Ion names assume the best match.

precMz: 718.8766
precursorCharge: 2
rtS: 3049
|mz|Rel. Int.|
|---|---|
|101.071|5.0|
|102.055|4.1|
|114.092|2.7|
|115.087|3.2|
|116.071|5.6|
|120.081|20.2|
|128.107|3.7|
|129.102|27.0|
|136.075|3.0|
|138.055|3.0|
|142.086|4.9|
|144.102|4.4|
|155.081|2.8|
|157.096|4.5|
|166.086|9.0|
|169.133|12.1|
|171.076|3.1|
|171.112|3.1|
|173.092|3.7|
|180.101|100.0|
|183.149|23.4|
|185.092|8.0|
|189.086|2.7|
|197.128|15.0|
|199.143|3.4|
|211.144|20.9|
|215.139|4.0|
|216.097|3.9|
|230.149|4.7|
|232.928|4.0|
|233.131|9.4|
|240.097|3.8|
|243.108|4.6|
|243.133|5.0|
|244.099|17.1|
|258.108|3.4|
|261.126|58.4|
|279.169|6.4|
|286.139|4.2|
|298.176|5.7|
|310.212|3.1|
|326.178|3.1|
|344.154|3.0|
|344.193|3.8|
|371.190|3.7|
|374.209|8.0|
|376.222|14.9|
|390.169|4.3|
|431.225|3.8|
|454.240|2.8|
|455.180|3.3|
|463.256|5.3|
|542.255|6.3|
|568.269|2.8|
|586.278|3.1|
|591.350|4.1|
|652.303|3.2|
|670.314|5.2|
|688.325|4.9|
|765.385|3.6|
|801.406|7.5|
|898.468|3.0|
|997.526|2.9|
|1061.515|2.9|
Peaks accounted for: 166.086 is y1, 279.169 is y2, 376.222 is y3, 463.256 is y4, 591.350 is y5, 261.126 is b2, 374.209 is b3, 1061.515 is b9, 197.128 is b2-CH4SO, 310.212 is b3-CH4SO, 997.526 is b9-CH4SO, 233.131 is a2, 298.176 is int SPL, 344.154 is int QNT, 344.193 is int NTK, 371.190 is int IEQ, 390.169 is int M[Oxidation]IE, 431.225 is int NTKS, 101.071 is imm. Q, 102.055 is imm. E, 120.081 is imm. F
Candidate peptides:
* LM[Oxidation]IEQNTKSPLF (99%)
Elemental formula: C64H105N15O20S; Mass error: +0.4 ppm; Bonds covered: 7 of 11; Protein match: Alpha-1-antitrypsin (SERPINA1, P01009); Order not shown by the fragments: L1-M2, E4-T7

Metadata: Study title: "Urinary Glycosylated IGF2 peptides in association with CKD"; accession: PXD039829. The sample is from Homo sapiens. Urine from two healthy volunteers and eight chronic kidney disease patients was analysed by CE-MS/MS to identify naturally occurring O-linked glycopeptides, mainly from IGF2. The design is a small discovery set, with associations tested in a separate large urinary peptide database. Sample details: material: urine; method: CE-MS/MS, Orbitrap Velos, positive mode, HCD. Data were acquired on peptides that had not been treated with a protease.